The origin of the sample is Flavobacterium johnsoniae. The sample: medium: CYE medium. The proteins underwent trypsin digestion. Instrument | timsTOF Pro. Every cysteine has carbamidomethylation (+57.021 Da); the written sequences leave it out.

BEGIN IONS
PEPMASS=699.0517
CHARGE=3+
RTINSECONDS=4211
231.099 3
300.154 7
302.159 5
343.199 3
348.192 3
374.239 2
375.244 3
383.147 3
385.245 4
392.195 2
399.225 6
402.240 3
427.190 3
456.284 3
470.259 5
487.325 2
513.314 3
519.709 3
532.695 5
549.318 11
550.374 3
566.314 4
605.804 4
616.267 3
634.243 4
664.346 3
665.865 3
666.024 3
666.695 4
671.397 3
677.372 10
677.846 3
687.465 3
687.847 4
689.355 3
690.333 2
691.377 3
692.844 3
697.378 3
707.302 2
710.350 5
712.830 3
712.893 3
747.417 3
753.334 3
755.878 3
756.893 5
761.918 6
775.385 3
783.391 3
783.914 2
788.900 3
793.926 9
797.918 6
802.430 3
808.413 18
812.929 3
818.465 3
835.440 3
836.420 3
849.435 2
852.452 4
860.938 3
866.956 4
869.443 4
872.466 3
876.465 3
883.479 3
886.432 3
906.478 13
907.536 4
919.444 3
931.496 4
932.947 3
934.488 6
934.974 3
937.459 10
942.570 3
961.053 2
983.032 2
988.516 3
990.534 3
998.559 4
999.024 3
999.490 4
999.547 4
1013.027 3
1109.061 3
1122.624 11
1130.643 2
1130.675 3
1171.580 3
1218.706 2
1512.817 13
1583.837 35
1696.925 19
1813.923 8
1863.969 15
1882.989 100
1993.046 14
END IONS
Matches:
* VLADLAMNHPEAFKAILNK	99%
Mods: none
Formula: C95H155N25O26S
Matched intensity: 38%
Cleavages seen: 10 of 18
Protein: Large ribosomal subunit protein bL20 (rplT, A5FP04)
Organism: Flavobacterium johnsoniae
Neutral mass: 2094.133 Da
Peak annotations: 300.154 internal LAD, 374.239 y3, 383.147 internal MNH, 399.225 b4, 487.325 y4, 666.024 y18+++, 691.377 y12++, 756.893 y13++, 783.914 y14-NH3++, 852.452 b16-H2O++, 906.478 y16++, 1130.643 y10, 1512.817 y13, 1583.837 y14, 1696.925 y15, 1882.989 y17